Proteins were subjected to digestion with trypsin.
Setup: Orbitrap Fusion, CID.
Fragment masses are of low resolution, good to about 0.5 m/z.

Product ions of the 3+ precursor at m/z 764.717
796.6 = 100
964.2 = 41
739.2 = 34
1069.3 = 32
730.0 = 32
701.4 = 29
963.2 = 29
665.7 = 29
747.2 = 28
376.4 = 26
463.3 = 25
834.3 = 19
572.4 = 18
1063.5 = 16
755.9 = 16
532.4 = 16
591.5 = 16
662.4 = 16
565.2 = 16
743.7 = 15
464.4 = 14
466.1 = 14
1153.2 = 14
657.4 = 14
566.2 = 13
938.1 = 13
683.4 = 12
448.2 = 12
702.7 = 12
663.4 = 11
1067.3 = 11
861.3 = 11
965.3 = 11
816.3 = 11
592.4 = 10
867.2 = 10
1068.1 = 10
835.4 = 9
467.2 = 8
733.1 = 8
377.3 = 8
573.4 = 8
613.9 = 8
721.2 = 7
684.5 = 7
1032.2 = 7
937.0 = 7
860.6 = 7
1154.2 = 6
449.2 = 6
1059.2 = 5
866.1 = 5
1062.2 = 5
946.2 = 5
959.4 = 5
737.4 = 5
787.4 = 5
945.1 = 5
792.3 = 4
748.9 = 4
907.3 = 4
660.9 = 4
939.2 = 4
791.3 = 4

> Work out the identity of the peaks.
b14(2+): 796.6
b13(2+): 739.2
y10(2+): 730.0
y4: 701.4
y9(2+): 665.7
y1: 376.4
b8: 834.3
y3: 572.4
b6: 662.4
y4-H2O: 683.4
b15(2+): 861.3
b8 13C: 835.4
y1 13C: 377.3
y3 13C: 573.4
y4-H2O 13C: 684.5

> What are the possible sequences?
(tmt)-GSGGSSGDELREDDEPVK(tmt) (0.99)